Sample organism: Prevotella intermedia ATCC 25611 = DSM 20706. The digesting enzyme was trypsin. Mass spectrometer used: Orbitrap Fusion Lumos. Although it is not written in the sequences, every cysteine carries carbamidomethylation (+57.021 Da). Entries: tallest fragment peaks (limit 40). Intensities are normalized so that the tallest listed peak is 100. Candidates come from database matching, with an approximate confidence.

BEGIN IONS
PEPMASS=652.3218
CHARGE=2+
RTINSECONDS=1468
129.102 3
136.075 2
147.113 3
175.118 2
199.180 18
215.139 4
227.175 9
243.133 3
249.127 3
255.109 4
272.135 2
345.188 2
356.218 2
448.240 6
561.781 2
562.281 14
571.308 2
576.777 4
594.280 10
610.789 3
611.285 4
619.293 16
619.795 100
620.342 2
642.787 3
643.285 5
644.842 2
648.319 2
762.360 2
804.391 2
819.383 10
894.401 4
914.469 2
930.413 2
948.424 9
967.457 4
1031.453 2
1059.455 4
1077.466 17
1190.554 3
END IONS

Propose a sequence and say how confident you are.
- ILEEGNAETAEK, 99%

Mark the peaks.
199.180 a2+ | 1077.466 y10+ | 819.383 y8+ | 227.175 b2+ | 948.424 y9+ | 448.240 y4+ | 1059.455 y10-H2O+ | 129.102 y1-H2O+ | 1190.554 y11+ | 147.113 y1+ | 648.319 y6+ | 930.413 y9-H2O+ | 762.360 y7+ | 356.218 b3+

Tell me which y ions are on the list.
y1, y4, y6, y7, y8, y9, y10 and y11.

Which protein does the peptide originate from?
Chaperone protein HtpG (CUC04_10030, A0A2G9ID36), residues 577 to 588; it is shared, with other genes numbering 9.

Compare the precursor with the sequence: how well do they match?
m/z calculated: 652.3224. Resulting error: -1.0 ppm.

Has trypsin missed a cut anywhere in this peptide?
Zero.